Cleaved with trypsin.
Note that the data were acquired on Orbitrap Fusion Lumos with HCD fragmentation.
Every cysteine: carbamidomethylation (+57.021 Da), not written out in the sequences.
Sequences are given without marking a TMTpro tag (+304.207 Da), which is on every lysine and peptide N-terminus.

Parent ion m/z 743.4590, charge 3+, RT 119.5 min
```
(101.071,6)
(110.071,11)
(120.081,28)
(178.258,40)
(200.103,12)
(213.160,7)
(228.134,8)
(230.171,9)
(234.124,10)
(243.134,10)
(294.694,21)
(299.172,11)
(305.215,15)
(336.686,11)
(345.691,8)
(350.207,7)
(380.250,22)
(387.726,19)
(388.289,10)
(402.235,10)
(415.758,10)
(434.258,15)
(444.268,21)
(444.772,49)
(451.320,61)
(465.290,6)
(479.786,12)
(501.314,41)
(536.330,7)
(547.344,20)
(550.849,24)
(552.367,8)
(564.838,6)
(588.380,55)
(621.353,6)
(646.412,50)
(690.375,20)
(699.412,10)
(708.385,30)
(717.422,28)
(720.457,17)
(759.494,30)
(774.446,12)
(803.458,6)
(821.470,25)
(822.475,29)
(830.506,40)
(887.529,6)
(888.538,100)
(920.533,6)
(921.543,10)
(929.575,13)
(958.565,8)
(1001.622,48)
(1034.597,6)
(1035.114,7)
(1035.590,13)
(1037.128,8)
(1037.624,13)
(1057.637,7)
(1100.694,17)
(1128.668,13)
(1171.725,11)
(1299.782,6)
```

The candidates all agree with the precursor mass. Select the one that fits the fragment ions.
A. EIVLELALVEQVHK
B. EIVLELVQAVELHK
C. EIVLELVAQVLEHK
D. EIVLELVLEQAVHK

Best fit: C
The number of matched b and y ions is 9 for A, 17 for B, 20 for C and 12 for D.

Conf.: confident
Assignments:
- immonium Q, 101.071
- immonium H, 110.071
- internal AQ, 200.103
- internal IV, 213.160
- internal QV, 228.134
- internal LE, 243.134
- y2 2+, 294.694
- internal VAQ, 299.172
- intact tag, 305.215
- y3-H2O 2+, 350.207
- y4 2+, 415.758
- b1, 434.258
- y1, 451.320
- y5 2+, 465.290
- b2, 547.344
- y7 2+, 564.838
- y2, 588.380
- b3, 646.412
- y3-H2O, 699.412
- y3, 717.422
- b4, 759.494
- y4, 830.506
- b5, 888.538
- y5, 929.575
- b6, 1001.622
- y6, 1057.637
- b7, 1100.694
- y7, 1128.668
- b8, 1171.725
- b9, 1299.782